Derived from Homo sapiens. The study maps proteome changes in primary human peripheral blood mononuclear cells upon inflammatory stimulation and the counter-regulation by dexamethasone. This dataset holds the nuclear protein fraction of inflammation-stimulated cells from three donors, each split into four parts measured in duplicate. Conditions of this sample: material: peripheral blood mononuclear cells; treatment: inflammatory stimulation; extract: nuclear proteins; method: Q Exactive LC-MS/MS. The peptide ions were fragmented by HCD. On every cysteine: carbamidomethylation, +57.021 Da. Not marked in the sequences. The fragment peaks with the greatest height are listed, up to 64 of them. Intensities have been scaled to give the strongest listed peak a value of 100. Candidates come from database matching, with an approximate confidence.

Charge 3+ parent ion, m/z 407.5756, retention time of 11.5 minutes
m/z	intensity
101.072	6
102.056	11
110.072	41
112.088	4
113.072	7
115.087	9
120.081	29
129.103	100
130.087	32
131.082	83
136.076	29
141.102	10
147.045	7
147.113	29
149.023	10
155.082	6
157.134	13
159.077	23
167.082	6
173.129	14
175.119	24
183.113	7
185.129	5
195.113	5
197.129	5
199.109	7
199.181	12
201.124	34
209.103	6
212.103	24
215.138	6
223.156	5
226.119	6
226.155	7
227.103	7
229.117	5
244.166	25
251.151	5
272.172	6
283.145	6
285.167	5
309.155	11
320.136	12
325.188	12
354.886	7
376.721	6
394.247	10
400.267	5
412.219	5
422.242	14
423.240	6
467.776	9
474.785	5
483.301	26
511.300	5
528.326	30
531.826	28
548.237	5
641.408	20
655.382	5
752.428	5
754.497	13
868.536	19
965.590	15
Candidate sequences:
1. SAPPNLIQRPK (confidence 99%)
PTMs: none
Matched intensity: 54%
From protein: WW domain-binding protein 11 (WBP11, Q9Y2W2)
Protein's organism: Homo sapiens
Precursor neutral mass: 1219.705 Da
Peak assignments: 147.113 = y1 | 244.166 = y2 | 400.267 = y3 | 528.326 = y4 | 641.408 = y5 | 754.497 = y6 | 868.536 = y7 | 965.590 = y8 | 483.301 = y8²⁺ | 531.826 = y9²⁺ | 354.886 = y9³⁺ | 159.077 = b2 | 129.103 = y1-H2O | 130.087 = y1-NH3 | 226.155 = y2-H2O | 511.300 = y4-NH3 | 474.785 = y8-NH3²⁺ | 131.082 = a2 | 309.155 = int. PPN | 325.188 = int. PNL | 422.242 = int. PPNL | 101.072 = immonium Q | 112.088 = immonium R-NH3